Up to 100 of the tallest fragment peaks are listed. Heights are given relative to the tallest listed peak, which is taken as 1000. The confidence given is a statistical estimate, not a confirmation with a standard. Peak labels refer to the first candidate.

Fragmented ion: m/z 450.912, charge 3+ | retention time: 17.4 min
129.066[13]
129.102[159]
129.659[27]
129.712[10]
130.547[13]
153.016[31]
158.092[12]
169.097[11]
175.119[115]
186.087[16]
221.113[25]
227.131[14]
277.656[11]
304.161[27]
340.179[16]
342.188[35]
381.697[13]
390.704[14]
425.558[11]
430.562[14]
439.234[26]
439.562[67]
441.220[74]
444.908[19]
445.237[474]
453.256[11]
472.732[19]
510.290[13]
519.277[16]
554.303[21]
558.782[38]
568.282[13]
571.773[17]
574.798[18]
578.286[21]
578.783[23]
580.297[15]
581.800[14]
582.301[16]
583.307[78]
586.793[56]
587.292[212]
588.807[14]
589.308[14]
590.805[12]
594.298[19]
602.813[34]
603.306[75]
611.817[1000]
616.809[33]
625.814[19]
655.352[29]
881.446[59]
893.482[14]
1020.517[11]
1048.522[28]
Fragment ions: y1+ at 175.119, y2+ at 304.161, y3+ at 441.220, y3++ at 221.113, y4+ at 554.303, y4++ at 277.656, y5+ at 655.352, y7+ at 881.446, y8++ at 519.277, y9++ at 583.307, y10++ at 611.817, b10++ at 588.807, y1-NH3+ at 158.092, y8-NH3+ at 1020.517, y9-NH3++ at 574.798, y10-H2O++ at 602.813, y10-NH3++ at 603.306, b2-NH3+ at 169.097, b4-NH3+ at 453.256, b4-NH3++ at 227.131, b6-NH3++ at 340.179, b7-NH3++ at 390.704, b8-NH3+ at 893.482, b10-NH3++ at 580.297, precursor-H2O+++ at 444.908, precursor-NH3+++ at 445.237, int(GQ) at 186.087, int(GQR) at 342.188, b10++ M+1 at 589.308
Best match: KGQRPETLHER (near certain, 99%)
Mods: none
Elemental formula: C56H95N21O18
Cleavages seen: 9 of 10
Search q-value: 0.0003
Precursor neutral mass: 1349.714 Da
Termini: one end was not made by the enzyme

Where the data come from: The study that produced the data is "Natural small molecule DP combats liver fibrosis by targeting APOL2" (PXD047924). Organism: Homo sapiens. LX-2 cells or lysates labeled with DP-PT probe (±DP competitor), UV 365 nm crosslinking, click chemistry with biotin-PEG4-azide, streptavidin pull-down, SDS-PAGE, in-gel digestion, nanoLC-MS/MS on Q Exactive Plus. Conditions of this sample: strain: LX-2; material: hepatic stellate cell lysate (in vitro labeling); comparison: 10 µM DP-PT probe versus 10 µM DP-PT probe plus 50 µM DP. Digest: trypsin. Precursors were fragmented using HCD.